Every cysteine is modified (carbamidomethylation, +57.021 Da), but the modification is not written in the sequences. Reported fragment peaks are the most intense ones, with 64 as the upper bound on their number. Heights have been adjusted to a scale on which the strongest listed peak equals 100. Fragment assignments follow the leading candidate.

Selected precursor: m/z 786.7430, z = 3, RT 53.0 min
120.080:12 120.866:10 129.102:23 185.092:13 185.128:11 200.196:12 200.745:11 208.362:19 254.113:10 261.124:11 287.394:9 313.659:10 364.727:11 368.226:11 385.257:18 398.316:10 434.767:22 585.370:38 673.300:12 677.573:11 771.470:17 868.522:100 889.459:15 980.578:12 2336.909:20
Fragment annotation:
* 385.257 = y3 +PLR
* 585.370 = y5 +TV
* 771.470 = y7 +SV
* 868.522 = y8 +P
* 434.767 = y8++
* 889.459 = b7
* 368.226 = y3-NH3
* 185.092 = int(PS)
* 261.124 = int(PY)
Matches:
#1 NKPYISWPSSGGSEPSVTVPLR (0.60)
Observed mass: 2357.207 Da

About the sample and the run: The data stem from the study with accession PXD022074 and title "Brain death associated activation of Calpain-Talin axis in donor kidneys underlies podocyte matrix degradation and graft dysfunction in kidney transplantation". The sample originates from Homo sapiens. Digestion protease: trypsin. Tandem mass spectra were obtained on Q Exactive HF.